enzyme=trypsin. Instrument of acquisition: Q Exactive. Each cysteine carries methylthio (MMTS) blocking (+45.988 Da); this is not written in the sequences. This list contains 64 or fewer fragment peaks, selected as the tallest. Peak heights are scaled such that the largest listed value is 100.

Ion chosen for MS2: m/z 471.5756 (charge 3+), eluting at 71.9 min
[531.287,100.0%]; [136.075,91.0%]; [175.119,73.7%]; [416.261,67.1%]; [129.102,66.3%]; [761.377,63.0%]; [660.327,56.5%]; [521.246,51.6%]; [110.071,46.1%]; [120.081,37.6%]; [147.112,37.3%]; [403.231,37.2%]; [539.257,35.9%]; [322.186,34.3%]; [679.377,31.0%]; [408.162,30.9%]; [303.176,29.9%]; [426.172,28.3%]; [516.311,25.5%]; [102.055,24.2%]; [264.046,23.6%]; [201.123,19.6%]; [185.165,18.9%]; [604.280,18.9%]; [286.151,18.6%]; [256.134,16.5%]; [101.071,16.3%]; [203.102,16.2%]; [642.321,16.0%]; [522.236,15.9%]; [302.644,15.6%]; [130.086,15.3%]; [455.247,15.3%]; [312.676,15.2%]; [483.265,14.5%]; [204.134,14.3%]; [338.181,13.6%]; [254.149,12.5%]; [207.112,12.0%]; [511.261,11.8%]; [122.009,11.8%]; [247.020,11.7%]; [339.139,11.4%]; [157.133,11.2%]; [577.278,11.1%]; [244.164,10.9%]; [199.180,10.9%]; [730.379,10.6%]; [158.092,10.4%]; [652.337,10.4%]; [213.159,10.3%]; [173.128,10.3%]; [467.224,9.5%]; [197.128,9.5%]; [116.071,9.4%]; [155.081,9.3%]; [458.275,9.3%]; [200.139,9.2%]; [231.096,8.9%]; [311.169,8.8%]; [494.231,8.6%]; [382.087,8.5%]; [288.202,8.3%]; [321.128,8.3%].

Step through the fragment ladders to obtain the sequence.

The 3+ precursor at m/z 471.5756 corresponds to a neutral mass of 1411.705 Da.

y ladder, starting at 19.018 for water plus a proton, read from the C-terminus:
y1 175.119: +156.101 = R
y2 303.176: +128.057 = Q
y3 416.261: +113.085 = L/I
y4 531.287: +115.026 = D
y5 660.327: +129.040 = E
y6 761.377: +101.050 = T
The gap from the last y ion to the whole peptide (MH+) is 651.34, which corresponds to a gap (residues unknown)

b fragments, read from the N-terminus, starting with one proton (1.007):
b 339.139: +338.132 = a gap (residues unknown)
b 426.172: +87.033 = S
b 539.257: +113.085 = L/I
b 652.337: +113.080 = L/I

The steps fix [338.132]SLLTEDLQR, where a mass stands for residues that they leave open. L stands for leucine or isoleucine, which have the same mass.

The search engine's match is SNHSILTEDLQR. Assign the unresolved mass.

338.132 Da is SNH, whose residues add up to 338.134.
Peptide mass: 1411.706 Da (calculated).

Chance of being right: 0.99
Annotation:
y1+ 175.119
y2+ 303.176
y3+ 416.261
y4+ 531.287
y5+ 660.327
y6+ 761.377
b3+ 339.139
b4+ 426.172
b5+ 539.257
b6+ 652.337
y1-NH3+ 158.092
y2-NH3+ 286.151
y5-H2O+ 642.321
b3-H2O+ 321.128
b4-H2O+ 408.162
b5-H2O+ 521.246
a5+ 511.261
internal-SI-CO 173.128
internal-SI 201.123
internal-TE-CO 203.102
internal-TE 231.096
internal-HSI 338.181
imm Q 101.071
imm E 102.055
imm H 110.071